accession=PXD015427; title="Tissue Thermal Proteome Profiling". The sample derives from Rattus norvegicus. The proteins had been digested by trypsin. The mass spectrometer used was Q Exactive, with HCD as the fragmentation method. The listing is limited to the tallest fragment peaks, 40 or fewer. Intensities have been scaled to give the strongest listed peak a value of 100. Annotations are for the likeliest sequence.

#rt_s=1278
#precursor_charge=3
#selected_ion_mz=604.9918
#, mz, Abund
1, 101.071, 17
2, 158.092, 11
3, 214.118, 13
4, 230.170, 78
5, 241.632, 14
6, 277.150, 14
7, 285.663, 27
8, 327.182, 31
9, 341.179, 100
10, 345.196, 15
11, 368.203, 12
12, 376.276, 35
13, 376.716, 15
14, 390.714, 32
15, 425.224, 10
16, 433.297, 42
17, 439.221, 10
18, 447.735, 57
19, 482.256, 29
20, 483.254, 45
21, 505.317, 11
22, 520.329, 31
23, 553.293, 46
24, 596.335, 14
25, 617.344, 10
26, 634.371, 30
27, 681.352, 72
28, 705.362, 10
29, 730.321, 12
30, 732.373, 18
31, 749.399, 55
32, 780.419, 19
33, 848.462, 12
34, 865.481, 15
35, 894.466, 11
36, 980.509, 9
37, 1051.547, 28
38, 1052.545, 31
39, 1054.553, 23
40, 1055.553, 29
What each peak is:
y1: 376.276
y2: 433.297
y3: 520.329
y4: 634.371
y5: 749.399
y6: 848.462
b2: 482.256
b2²⁺: 241.632
b3: 553.293
b3²⁺: 277.150
b4: 681.352
b4²⁺: 341.179
b5: 780.419
b5²⁺: 390.714
b6: 894.466
b6²⁺: 447.735
b7²⁺: 483.254
y4-NH3: 617.344
y5-NH3: 732.373
b6-NH3²⁺: 439.221
internal-VN: 214.118
imm Q: 101.071
cleaved tag: 230.170
Proposed sequence: [TMT6plex]-HDAQVNAVDNSGK[TMT6plex] 0.98
Mods: a TMT 6/10/11-plex tag on the N-terminus and a TMT 6/10/11-plex tag on K13; Formula: C70[13C]8H127N21[15N]2O26; Error: +0.2 ppm; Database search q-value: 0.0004